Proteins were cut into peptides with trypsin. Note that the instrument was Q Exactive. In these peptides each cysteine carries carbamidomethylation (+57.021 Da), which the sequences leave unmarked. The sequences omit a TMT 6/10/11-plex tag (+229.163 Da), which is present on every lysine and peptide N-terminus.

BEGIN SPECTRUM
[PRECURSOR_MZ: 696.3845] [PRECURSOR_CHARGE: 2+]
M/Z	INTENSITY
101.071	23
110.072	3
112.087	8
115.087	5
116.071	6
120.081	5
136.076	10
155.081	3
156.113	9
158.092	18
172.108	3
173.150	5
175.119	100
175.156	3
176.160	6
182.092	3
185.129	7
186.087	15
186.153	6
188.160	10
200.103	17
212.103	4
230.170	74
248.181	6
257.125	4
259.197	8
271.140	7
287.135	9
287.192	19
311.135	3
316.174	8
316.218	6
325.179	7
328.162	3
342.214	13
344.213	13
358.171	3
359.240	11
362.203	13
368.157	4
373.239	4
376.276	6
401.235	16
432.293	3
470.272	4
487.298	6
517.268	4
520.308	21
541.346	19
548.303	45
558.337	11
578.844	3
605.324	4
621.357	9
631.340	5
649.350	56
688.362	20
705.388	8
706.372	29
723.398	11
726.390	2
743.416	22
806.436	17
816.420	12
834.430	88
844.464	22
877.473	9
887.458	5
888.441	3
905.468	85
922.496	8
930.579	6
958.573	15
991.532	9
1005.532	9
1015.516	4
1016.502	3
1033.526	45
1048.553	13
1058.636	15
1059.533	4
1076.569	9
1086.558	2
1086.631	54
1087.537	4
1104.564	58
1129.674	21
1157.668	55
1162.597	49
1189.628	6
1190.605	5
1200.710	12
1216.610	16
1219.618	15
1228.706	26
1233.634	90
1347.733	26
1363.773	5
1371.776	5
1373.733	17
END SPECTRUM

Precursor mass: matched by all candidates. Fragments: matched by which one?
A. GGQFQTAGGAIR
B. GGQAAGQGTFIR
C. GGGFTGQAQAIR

GGGFTGQAQAIR, listed as C. b and y ion matches: 7 for A, 5 for B and 18 for C.

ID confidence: 99%
Annotation: immonium Q at 101.071, immonium R-NH3 at 112.087, immonium F at 120.081, y1-NH3 at 158.092, int. QA-CO at 172.108, y1 at 175.119, int. AI at 185.129, int. GQ at 186.087, int. QA at 200.103, intact tag at 230.170, int. GQA at 257.125, a1 at 259.197, int. AQA at 271.140, int. TGQ at 287.135, b1 at 287.192, a2 at 316.218, int. QAQ at 328.162, y3-NH3 at 342.214, b2 at 344.213, int. TGQA at 358.171, y3 at 359.240, a3 at 373.239, b3 at 401.235, y4-NH3 at 470.272, y4 at 487.298, a4 at 520.308, b4 at 548.303, y5 at 558.337, a5 at 621.357, b5-H2O at 631.340, b5 at 649.350, b6-H2O at 688.362, b6 at 706.372, y7-NH3 at 726.390, y7 at 743.416, a7 at 806.436, b7-H2O at 816.420, b7 at 834.430, y8 at 844.464, a8 at 877.473, b8-H2O at 887.458, b8-NH3 at 888.441, b8 at 905.468, y9 at 991.532, a9 at 1005.532, b9-H2O at 1015.516, b9-NH3 at 1016.502, b9 at 1033.526, y10 at 1048.553, a10 at 1076.569, b10-H2O at 1086.558, b10-NH3 at 1087.537, b10 at 1104.564